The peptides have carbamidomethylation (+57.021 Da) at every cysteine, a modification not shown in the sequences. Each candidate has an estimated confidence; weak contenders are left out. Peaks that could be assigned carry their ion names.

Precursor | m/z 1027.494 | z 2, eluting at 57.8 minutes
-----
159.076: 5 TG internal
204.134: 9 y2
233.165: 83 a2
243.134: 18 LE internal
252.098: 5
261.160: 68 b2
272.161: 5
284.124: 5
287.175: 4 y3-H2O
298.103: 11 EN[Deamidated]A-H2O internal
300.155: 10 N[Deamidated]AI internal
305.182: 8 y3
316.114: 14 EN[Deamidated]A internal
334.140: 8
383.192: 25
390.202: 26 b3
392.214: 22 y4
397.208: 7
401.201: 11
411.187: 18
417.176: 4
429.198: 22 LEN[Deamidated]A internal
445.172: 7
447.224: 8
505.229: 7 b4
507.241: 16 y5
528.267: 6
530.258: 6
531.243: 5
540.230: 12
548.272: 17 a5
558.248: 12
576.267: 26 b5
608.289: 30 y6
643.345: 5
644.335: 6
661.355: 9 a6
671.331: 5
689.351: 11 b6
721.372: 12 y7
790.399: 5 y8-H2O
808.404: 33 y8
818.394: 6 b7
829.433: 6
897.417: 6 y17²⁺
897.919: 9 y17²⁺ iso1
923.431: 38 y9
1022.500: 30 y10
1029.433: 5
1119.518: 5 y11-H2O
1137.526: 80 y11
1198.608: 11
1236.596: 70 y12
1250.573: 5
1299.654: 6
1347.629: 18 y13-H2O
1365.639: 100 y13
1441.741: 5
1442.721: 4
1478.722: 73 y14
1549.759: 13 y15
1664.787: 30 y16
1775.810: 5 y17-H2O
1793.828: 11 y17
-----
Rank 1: FLEN[Deamidated]AIEVDVDSLTDSTGK, very high
Modified residues: deamidation on N4
Theoretical neutral mass: 2052.9739 Da
Explained intensity: 83%
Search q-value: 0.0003
Source protein: Carbamoyl phosphate synthase large chain (carB, Q55756)
Location: 762-780
Taxon: Synechocystis sp.
Precursor neutral mass: 2052.973 Da
Residues whose order the peaks leave open: F1-L2, G18-K19

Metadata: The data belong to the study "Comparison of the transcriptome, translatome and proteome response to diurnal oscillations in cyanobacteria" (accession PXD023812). Sample from Synechocystis sp. PCC 6803 substr. GT-I. The sample: strain: PCC 6803 substrain GT-I; material: cells; medium: BG-11; setting: turbidostat photobioreactor, artificial day-night light regime, 7% CO2. enzyme=trypsin. Which instrument and fragmentation? Q Exactive HF and HCD.